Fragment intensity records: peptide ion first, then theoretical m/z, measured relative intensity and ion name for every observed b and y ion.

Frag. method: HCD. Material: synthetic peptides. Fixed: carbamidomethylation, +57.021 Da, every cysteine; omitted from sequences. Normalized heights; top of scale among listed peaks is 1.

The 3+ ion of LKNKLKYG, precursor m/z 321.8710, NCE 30
239.103=1.00 [y2];
242.186=0.90 [b2];
356.229=0.85 [b3];
361.713=0.23 [y6 2+];
367.198=1.00 [y3];
425.761=0.95 [y7 2+];
480.282=0.44 [y4];
484.324=0.41 [b4];
608.377=0.44 [y5];
722.420=0.54 [y6]

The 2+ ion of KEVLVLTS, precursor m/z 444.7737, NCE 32
106.050=0.42 [y1];
207.098=0.76 [y2];
258.145=0.16 [b2];
320.182=0.04 [y3];
357.213=0.25 [b3];
392.252=0.04 [b7 2+];
470.297=0.43 [b4];
569.366=1.00 [b5];
682.450=0.66 [b6];
783.497=0.06 [b7]

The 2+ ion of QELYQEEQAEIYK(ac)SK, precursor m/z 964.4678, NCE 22
147.113=0.08 [y1];
234.145=0.53 [y2];
258.108=0.48 [b2];
371.193=0.53 [b3];
404.250=0.57 [y3];
534.256=0.42 [b4];
567.314=1.00 [y4];
662.314=0.23 [b5];
680.398=0.38 [y5];
697.844=0.22 [y11 2+];
779.375=0.31 [y12 2+];
791.357=0.22 [b6];
809.440=0.45 [y6];
835.917=0.35 [y13 2+];
880.477=0.65 [y7];
891.415=0.03 [b14 2+];
900.439=0.06 [y14 2+];
920.400=0.17 [b7];
1008.536=0.54 [y8];
1048.458=0.17 [b8];
1119.495=0.20 [b9];
1137.579=0.81 [y9];
1248.538=0.23 [b10];
1266.621=0.90 [y10];
1361.622=0.34 [b11];
1394.680=0.86 [y11];
1524.685=0.10 [b12];
1557.743=0.59 [y12];
1670.827=0.19 [y13];
1694.791=0.13 [b13]

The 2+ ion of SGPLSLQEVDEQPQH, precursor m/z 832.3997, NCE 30
156.077=0.29 [y1];
242.114=0.44 [b3];
284.135=0.04 [y2];
355.198=0.14 [b4];
381.188=1.00 [y3];
442.230=0.14 [b5];
509.247=0.06 [y4];
555.314=0.07 [b6];
638.289=0.11 [y5];
683.372=0.05 [b7];
753.316=0.26 [y6];
760.373=0.17 [y13 2+];
788.884=0.01 [y14 2+];
812.415=0.06 [b8];
852.385=0.21 [y7];
911.483=0.04 [b9];
981.427=0.23 [y8];
1026.510=0.02 [b10];
1109.486=0.22 [y9];
1155.553=0.02 [b11];
1222.570=0.25 [y10];
1283.611=0.03 [b12];
1309.602=0.32 [y11];
1422.686=0.04 [y12]

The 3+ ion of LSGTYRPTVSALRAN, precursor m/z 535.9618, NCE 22
201.123=0.28 [b2];
316.180=0.04 [y6 2+];
359.193=0.02 [b4];
360.199=0.01 [y3];
438.732=0.01 [b8 2+];
473.283=0.04 [y4];
488.267=0.03 [b9 2+];
531.783=0.02 [b10 2+];
542.815=0.03 [y10 2+];
544.320=0.03 [y5];
624.346=0.13 [y11 2+];
631.352=0.07 [y6];
674.870=0.07 [y12 2+];
703.381=1.00 [y13 2+];
746.897=0.67 [y14 2+];
975.526=0.01 [b9]

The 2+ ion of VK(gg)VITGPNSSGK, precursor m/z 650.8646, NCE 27
147.113=0.02 [y1];
204.134=0.03 [y2];
291.166=0.03 [y3];
342.214=0.31 [b2];
378.198=0.03 [y4];
441.282=0.22 [b3];
554.366=0.14 [b4];
589.294=0.08 [y6];
601.330=0.25 [y11 2+];
646.315=0.30 [y7];
655.414=0.08 [b5];
712.435=0.03 [b6];
747.363=0.50 [y8];
860.447=0.57 [y9];
923.531=0.01 [b8];
959.516=1.00 [y10];
1010.563=0.02 [b9];
1097.595=0.02 [b10];
1154.616=0.01 [b11]

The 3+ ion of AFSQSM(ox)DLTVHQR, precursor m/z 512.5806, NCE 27
175.119=0.04 [y1];
219.113=0.21 [b2];
220.622=0.02 [y3 2+];
270.156=0.01 [y4 2+];
303.178=0.09 [y2];
306.145=0.03 [b3];
320.680=0.04 [y5 2+];
377.222=0.04 [y6 2+];
434.203=0.07 [b4];
440.236=0.18 [y3];
508.253=0.06 [y8 2+];
539.305=0.10 [y4];
551.769=0.42 [y9 2+];
615.798=0.09 [y10 2+];
640.353=0.15 [y5];
659.314=1.00 [y11 2+];
732.849=0.06 [y12 2+];
753.437=0.05 [y6];
783.298=0.02 [b7];
868.464=0.08 [y7];
1015.499=0.03 [y8];
1102.531=0.08 [y9]

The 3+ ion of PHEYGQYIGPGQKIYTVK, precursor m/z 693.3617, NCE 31
147.113=0.58 [y1];
235.119=0.96 [b2];
246.181=0.17 [y2];
347.229=0.11 [y3];
364.162=0.14 [b3];
438.188=0.09 [b7 2+];
510.292=0.17 [y4];
517.306=0.56 [y9 2+];
545.816=0.56 [y10 2+];
584.246=0.07 [b5];
602.358=0.18 [y11 2+];
623.376=0.08 [y5];
712.305=0.68 [b6];
751.471=0.07 [y6];
784.896=0.10 [b14 2+];
857.962=0.17 [y15 2+];
875.368=0.82 [b7];
916.952=0.16 [b16 2+];
922.483=0.39 [y16 2+];
936.551=0.13 [y8];
988.452=0.28 [b8];
991.013=0.16 [y17 2+];
1033.604=0.41 [y9];
1045.474=0.19 [b9];
1090.625=1.00 [y10];
1203.710=0.16 [y11]

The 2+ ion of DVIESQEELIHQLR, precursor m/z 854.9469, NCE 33
175.119=0.22 [y1];
215.103=0.97 [b2];
288.203=0.19 [y2];
328.187=0.40 [b3];
416.262=0.36 [y3];
457.229=0.21 [b4];
519.291=0.02 [y8 2+];
544.261=0.07 [b5];
553.320=1.00 [y4];
583.320=0.04 [y9 2+];
626.836=0.23 [y10 2+];
666.405=0.43 [y5];
672.320=0.03 [b6];
691.357=0.14 [y11 2+];
747.899=0.18 [y12 2+];
779.489=0.36 [y6];
801.362=0.07 [b7];
908.531=0.44 [y7];
930.405=0.07 [b8];
1037.574=0.50 [y8];
1043.489=0.04 [b9];
1165.632=0.30 [y9];
1252.664=0.82 [y10];
1293.632=0.03 [b11];
1381.707=0.58 [y11];
1421.691=0.02 [b12];
1494.791=0.11 [y12];
1534.775=0.01 [b13]

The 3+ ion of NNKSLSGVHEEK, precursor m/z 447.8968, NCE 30
147.113=0.47 [y1];
229.093=0.18 [b2];
271.632=0.44 [y4 2+];
276.155=0.10 [y2];
393.193=0.33 [y7 2+];
405.198=0.14 [y3];
449.735=0.14 [y8 2+];
493.251=0.42 [y9 2+];
533.767=0.16 [b10 2+];
542.257=0.82 [y4];
557.304=0.53 [b5];
614.320=0.29 [y11 2+];
698.347=0.42 [y6];
785.379=1.00 [y7];
898.463=0.15 [y8];
985.495=0.29 [y9]

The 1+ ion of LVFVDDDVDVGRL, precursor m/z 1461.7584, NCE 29
345.224=0.09 [y3];
360.228=0.03 [b3];
444.293=1.00 [y4];
559.320=0.10 [y5];
658.388=0.50 [y6];
773.415=0.58 [y7];
804.377=0.05 [b7];
888.442=0.54 [y8];
1003.469=0.04 [y9];
1018.473=0.05 [b9];
1330.664=0.14 [b12];
1348.674=0.56 [y12]

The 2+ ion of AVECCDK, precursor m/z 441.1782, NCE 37
147.113=0.42 [y1];
171.113=0.43 [b2];
262.140=0.52 [y2];
422.170=1.00 [y3];
582.201=0.73 [y4];
711.244=0.83 [y5];
810.312=0.09 [y6]

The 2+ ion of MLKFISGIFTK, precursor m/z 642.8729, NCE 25
147.113=0.07 [y1];
245.132=0.14 [b2];
248.160=0.08 [y2];
373.227=0.15 [b3];
395.229=0.09 [y3];
520.295=0.24 [b4];
520.811=1.00 [y9 2+];
565.334=0.11 [y5];
569.820=0.01 [b10 2+];
577.353=0.16 [y10 2+];
633.379=0.16 [b5];
652.366=0.33 [y6];
720.411=0.05 [b6];
765.451=0.39 [y7];
777.433=0.03 [b7];
890.517=0.05 [b8];
912.519=0.76 [y8];
1037.585=0.05 [b9];
1040.614=0.28 [y9];
1138.633=0.03 [b10];
1153.698=0.04 [y10]